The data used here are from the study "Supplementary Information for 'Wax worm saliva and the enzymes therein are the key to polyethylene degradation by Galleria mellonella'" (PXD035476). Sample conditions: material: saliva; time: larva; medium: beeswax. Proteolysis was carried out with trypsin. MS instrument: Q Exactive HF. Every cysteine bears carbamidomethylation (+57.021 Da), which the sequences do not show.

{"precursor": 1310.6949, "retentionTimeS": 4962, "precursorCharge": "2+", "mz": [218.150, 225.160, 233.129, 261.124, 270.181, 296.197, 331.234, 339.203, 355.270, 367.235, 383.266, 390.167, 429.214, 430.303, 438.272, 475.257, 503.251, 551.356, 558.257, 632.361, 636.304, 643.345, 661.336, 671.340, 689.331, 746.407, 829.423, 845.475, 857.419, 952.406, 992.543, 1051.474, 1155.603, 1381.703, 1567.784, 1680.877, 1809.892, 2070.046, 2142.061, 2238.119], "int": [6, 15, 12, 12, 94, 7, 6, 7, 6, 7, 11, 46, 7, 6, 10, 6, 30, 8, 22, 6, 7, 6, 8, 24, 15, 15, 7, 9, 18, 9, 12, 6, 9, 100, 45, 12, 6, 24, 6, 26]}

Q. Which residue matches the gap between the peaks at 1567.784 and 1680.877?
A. That is a gap of 113.093, so it matches leucine or isoleucine (L/I) (residue mass 113.084).

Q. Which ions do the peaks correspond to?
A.
218.150 → y2 +AK
331.234 → y3 +L
430.303 → y4 +V
632.361 → y6 +SD
746.407 → y7 +N
845.475 → y8 +V
992.543 → y9 +F
1155.603 → y10 +Y
1381.703 → y12 +PE
1567.784 → y13 +W
1680.877 → y14 +I
2238.119 → y19
270.181 → b3 +GIV
383.266 → b4 +L
551.356 → b6 +PA
355.270 → a4
233.129 → internal-PY-CO
261.124 → internal-PY
390.167 → internal-PYE
429.214 → internal-EIW
503.251 → internal-PYEI
558.257 → internal-PAPYE
636.304 → internal-PEYFV
671.340 → internal-PAPYEI
689.331 → internal-PYEIW

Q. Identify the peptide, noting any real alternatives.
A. GIVLPAPYEIWPEYFVNSDVLAK (99%)

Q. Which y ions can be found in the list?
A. y2, y3, y4, y6, y7, y8, y9, y10, y12, y13, y14 and y19.